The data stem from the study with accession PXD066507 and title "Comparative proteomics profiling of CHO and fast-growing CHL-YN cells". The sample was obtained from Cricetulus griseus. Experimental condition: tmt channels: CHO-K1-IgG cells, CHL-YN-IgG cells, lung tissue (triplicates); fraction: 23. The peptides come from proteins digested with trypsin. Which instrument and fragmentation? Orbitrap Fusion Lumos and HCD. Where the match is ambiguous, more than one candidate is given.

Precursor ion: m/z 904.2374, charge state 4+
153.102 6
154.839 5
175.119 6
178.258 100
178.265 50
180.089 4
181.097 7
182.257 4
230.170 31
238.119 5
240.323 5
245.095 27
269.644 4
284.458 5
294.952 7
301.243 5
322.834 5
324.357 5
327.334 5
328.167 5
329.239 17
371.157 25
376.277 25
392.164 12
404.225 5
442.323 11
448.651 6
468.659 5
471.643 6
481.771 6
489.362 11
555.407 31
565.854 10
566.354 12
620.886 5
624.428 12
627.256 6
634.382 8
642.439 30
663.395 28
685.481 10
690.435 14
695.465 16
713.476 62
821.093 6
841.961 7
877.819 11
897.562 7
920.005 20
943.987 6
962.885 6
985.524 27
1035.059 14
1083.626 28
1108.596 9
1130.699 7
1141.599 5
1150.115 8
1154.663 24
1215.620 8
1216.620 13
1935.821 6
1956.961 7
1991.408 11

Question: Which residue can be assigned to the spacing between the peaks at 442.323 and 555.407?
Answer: The spacing comes out at 113.084. That corresponds to leucine or isoleucine (L/I), residue mass 113.084.

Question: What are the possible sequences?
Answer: [+229.1629]-VIISAPSADAPM[+15.9949]FVMGVNQDK[+229.1629]YDNSLK[+229.1629], 0.99

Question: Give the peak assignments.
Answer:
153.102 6 none
154.839 5 none
175.119 6 none
178.258 100 none
178.265 50 none
180.089 4 none
181.097 7 none
182.257 4 none
230.170 31 intact tag
238.119 5 none
240.323 5 none
245.095 27 internal PM[+15.9949]
269.644 4 none
284.458 5 none
294.952 7 none
301.243 5 a1
322.834 5 none
324.357 5 none
327.334 5 none
328.167 5 none
329.239 17 b1
371.157 25 internal PSAD
376.277 25 y1
392.164 12 internal PM[+15.9949]F
404.225 5 none
442.323 11 b2
448.651 6 none
468.659 5 none
471.643 6 none
481.771 6 none
489.362 11 y2
555.407 31 b3
565.854 10 none
566.354 12 none
620.886 5 none
624.428 12 b4-H2O
627.256 6 none
634.382 8 none
642.439 30 b4
663.395 28 y7++
685.481 10 a5
690.435 14 y4
695.465 16 b5-H2O
713.476 62 b5
821.093 6 none
841.961 7 y10++
877.819 11 none
897.562 7 b7
920.005 20 y12++
943.987 6 none
962.885 6 none
985.524 27 y13++
1035.059 14 y14++
1083.626 28 b9
1108.596 9 y15++
1130.699 7 none
1141.599 5 none
1150.115 8 none
1154.663 24 b10
1215.620 8 none
1216.620 13 none
1935.821 6 none
1956.961 7 none
1991.408 11 none

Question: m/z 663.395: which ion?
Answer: Peak m/z 663.395 -> y7++: the last 7 residues (KYDNSLK), charge 2+.

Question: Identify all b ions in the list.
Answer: b1, b2, b3, b4, b5, b7, b9 and b10.